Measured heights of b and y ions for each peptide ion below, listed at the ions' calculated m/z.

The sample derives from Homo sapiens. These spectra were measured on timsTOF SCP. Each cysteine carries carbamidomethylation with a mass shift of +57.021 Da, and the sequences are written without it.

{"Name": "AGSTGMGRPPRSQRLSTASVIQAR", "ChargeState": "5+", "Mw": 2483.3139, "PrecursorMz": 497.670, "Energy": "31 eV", "msms": [[374.215, 38, "y3"], [408.195, 43, "b9²⁺"], [487.299, 59, "y4"], [673.399, 56, "y6"], [708.900, 100, "y13²⁺"], [744.436, 14, "y7"], [835.476, 19, "y15²⁺"]]}

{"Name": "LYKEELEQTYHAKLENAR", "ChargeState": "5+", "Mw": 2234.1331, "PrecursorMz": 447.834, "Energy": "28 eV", "msms": [[246.156, 37, "y2"], [360.199, 52, "y3"], [401.233, 44, "y7²⁺"], [469.762, 65, "y8²⁺"], [489.242, 11, "y4"], [534.292, 58, "b4"], [551.294, 52, "y9²⁺"], [601.817, 38, "y10²⁺"], [602.326, 85, "y5"], [649.319, 57, "b10²⁺"], [663.335, 48, "b5"], [665.847, 92, "y11²⁺"], [730.368, 100, "y12²⁺"], [730.421, 32, "y6"], [776.419, 61, "b6"], [801.458, 40, "y7"], [915.953, 58, "y15²⁺"], [938.517, 18, "y8"], [1101.580, 26, "y9"], [1202.628, 30, "y10"]]}

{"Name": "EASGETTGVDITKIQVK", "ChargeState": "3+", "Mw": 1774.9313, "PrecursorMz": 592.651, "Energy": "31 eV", "msms": [[246.181, 98, "y2"], [288.119, 67, "b3"], [345.140, 58, "b4"], [374.240, 10, "y3"], [487.324, 54, "y4"], [522.327, 74, "y9²⁺"], [550.837, 100, "y10²⁺"], [601.361, 65, "y11²⁺"], [615.419, 64, "y5"], [651.885, 44, "y12²⁺"], [716.406, 74, "y13²⁺"], [716.466, 49, "y6"], [744.917, 39, "y14²⁺"], [788.433, 65, "y15²⁺"], [829.551, 70, "y7"], [944.578, 9, "y8"], [1100.667, 48, "y10"]]}

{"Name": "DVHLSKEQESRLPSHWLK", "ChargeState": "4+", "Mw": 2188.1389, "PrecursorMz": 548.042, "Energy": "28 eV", "msms": [[260.197, 37, "y2"], [352.162, 78, "b3"], [405.211, 62, "b7²⁺"], [446.276, 32, "y3"], [465.246, 48, "b4"], [533.762, 30, "b9²⁺"], [552.278, 14, "b5"], [562.322, 29, "y9²⁺"], [583.335, 34, "y4"], [626.844, 59, "y10²⁺"], [670.367, 34, "y5"], [680.373, 34, "b6"], [690.873, 100, "y11²⁺"], [711.870, 31, "b12²⁺"], [755.394, 38, "y12²⁺"], [767.420, 48, "y6"], [803.913, 30, "b14²⁺"], [809.415, 43, "b7"], [862.958, 63, "y14²⁺"], [872.442, 48, "b15²⁺"], [1066.516, 6, "b9"]]}

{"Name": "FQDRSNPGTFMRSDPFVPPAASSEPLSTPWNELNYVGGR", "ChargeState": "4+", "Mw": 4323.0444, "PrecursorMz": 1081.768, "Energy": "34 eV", "msms": [[232.140, 92, "y2"], [289.162, 84, "y3"], [388.230, 99, "y4"], [511.257, 69, "y9²⁺"], [551.294, 60, "y5"], [641.288, 89, "b11²⁺"], [652.823, 63, "y11²⁺"], [665.337, 49, "y6"], [703.347, 71, "y12²⁺"], [746.863, 84, "y13²⁺"], [748.337, 48, "b6"], [778.421, 81, "y7"], [803.405, 100, "y14²⁺"], [820.368, 29, "b14²⁺"], [851.931, 100, "y15²⁺"], [902.411, 70, "b8"], [907.463, 52, "y8"], [991.963, 85, "b17²⁺"], [1003.484, 52, "y18²⁺"], [1021.506, 92, "y9"], [1124.534, 81, "b20²⁺"], [1304.638, 79, "y11"], [1343.169, 12, "y25²⁺"]]}

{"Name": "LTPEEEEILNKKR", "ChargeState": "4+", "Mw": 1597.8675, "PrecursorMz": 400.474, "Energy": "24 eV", "msms": [[273.180, 76, "y4²⁺"], [303.214, 10, "y2"], [329.722, 60, "y5²⁺"], [431.309, 23, "y3"], [450.785, 42, "y7²⁺"], [545.352, 100, "y4"], [644.349, 22, "y10²⁺"], [658.436, 34, "y5"], [699.320, 7, "b6"], [771.520, 7, "y6"], [900.562, 19, "y7"]]}

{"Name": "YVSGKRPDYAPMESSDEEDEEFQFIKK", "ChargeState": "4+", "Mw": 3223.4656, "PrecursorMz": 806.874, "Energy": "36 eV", "msms": [[263.139, 99, "b2"], [275.208, 44, "y2"], [332.213, 53, "y5²⁺"], [350.171, 56, "b3"], [388.292, 15, "y3"], [405.747, 34, "y6²⁺"], [407.193, 31, "b4"], [452.238, 28, "b8²⁺"], [470.269, 53, "y7²⁺"], [534.790, 50, "y8²⁺"], [535.287, 37, "b5"], [535.360, 100, "y4"], [569.288, 93, "b10²⁺"], [592.303, 79, "y9²⁺"], [617.814, 76, "b11²⁺"], [656.825, 20, "y10²⁺"], [663.419, 69, "y5"], [683.335, 57, "b12²⁺"], [691.389, 37, "b6"], [721.346, 60, "y11²⁺"], [747.856, 60, "b13²⁺"], [778.859, 47, "y12²⁺"], [788.441, 39, "b7"], [791.372, 46, "b14²⁺"], [810.487, 85, "y6"], [822.375, 78, "y13²⁺"], [834.888, 40, "b15²⁺"], [865.891, 7, "y14²⁺"], [892.401, 87, "b16²⁺"], [903.468, 33, "b8"], [930.413, 37, "y15²⁺"], [939.530, 28, "y7"], [956.923, 85, "b17²⁺"], [995.933, 63, "y16²⁺"], [1044.459, 8, "y17²⁺"], [1066.532, 24, "b9"], [1068.572, 46, "y8"], [1078.958, 31, "b19²⁺"], [1079.978, 65, "y18²⁺"], [1137.569, 40, "b10"], [1143.479, 38, "b20²⁺"], [1183.599, 44, "y9"], [1208.000, 37, "b21²⁺"], [1312.642, 28, "y10"]]}

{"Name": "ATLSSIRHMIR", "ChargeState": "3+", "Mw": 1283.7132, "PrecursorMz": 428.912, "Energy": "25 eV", "msms": [[356.705, 52, "y5²⁺"], [373.208, 32, "b4"], [413.247, 100, "y6²⁺"], [419.243, 45, "y3"], [456.763, 69, "y7²⁺"], [500.279, 75, "y8²⁺"], [556.302, 34, "y4"], [556.821, 81, "y9²⁺"], [607.345, 27, "y10²⁺"]]}

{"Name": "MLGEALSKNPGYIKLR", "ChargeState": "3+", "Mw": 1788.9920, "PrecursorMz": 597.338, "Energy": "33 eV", "msms": [[245.132, 79, "b2"], [288.203, 50, "y2"], [302.153, 27, "b3"], [416.298, 66, "y3"], [423.763, 32, "y7²⁺"], [431.196, 29, "b4"], [480.785, 12, "y8²⁺"], [502.233, 29, "b5"], [529.382, 35, "y4"], [544.832, 28, "y9²⁺"], [549.784, 29, "b11²⁺"], [588.348, 59, "y10²⁺"], [615.317, 48, "b6"], [644.890, 48, "y11²⁺"], [680.409, 42, "y12²⁺"], [692.445, 23, "y5"], [744.930, 41, "y13²⁺"], [749.467, 30, "y6"], [773.441, 66, "y14²⁺"], [829.983, 5, "y15²⁺"], [846.520, 100, "y7"], [944.487, 29, "b9"], [960.562, 36, "y8"], [1088.657, 23, "y9"], [1175.690, 17, "y10"]]}

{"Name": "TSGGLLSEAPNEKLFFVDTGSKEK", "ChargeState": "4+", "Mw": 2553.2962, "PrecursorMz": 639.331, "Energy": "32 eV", "msms": [[276.155, 49, "y2"], [303.130, 86, "b4"], [325.179, 79, "y6²⁺"], [382.693, 73, "y7²⁺"], [404.250, 51, "y3"], [416.214, 73, "b5"], [432.227, 86, "y8²⁺"], [491.282, 63, "y4"], [505.761, 85, "y9²⁺"], [529.298, 78, "b6"], [548.304, 76, "y5"], [649.352, 100, "y6"], [745.373, 31, "b8"], [764.378, 59, "y7"], [764.406, 32, "y13²⁺"], [816.410, 45, "b9"], [821.428, 78, "y14²⁺"], [846.436, 83, "b16²⁺"], [863.447, 32, "y8"], [869.954, 91, "y15²⁺"], [905.473, 64, "y16²⁺"], [953.483, 68, "b18²⁺"], [969.994, 44, "y17²⁺"], [1010.515, 50, "y9"], [1013.510, 37, "y18²⁺"], [1070.052, 32, "y19²⁺"]]}

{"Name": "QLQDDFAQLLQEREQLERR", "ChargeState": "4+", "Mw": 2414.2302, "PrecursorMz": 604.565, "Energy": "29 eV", "msms": [[573.347, 68, "y4"], [600.262, 41, "b5"], [678.871, 35, "y10²⁺"], [735.413, 100, "y11²⁺"], [834.961, 68, "y13²⁺"]]}

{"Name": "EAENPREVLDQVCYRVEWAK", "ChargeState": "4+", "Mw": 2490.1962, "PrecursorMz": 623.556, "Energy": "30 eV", "msms": [[218.150, 48, "y2"], [404.229, 100, "y3"], [476.256, 65, "y7²⁺"], [533.272, 50, "y4"], [556.271, 60, "y8²⁺"], [669.835, 46, "y10²⁺"], [727.348, 58, "y11²⁺"], [783.890, 54, "y12²⁺"], [788.441, 28, "y6"], [925.437, 47, "b8"]]}

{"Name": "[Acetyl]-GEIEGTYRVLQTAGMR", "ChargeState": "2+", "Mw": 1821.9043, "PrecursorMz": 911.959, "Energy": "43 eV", "msms": [[229.082, 62, "b2"], [306.159, 43, "y2"], [342.166, 82, "b3"], [363.181, 43, "y3"], [434.218, 100, "y4"], [528.230, 35, "b5"], [535.266, 45, "y5"], [629.278, 47, "b6"], [663.324, 37, "y6"], [776.408, 54, "y7"], [875.477, 51, "y8"]]}